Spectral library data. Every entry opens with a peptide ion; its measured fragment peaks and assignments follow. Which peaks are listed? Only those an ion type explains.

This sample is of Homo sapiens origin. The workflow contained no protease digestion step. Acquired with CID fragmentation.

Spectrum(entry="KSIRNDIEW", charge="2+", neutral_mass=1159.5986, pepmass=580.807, x=[316.129, 469.758, 470.251, 478.763, 572.288, 714.390, 827.479, 956.509, 1032.515], RelativeIntensity=[29, 11, 32, 100, 36, 30, 19, 26, 20], ion=["y2-H2O", "b8-H2O++", "b8-NH3++", "b8++", "precursor-NH3++", "b6", "b7", "b8", "y8"])
Match confidence: good, 95%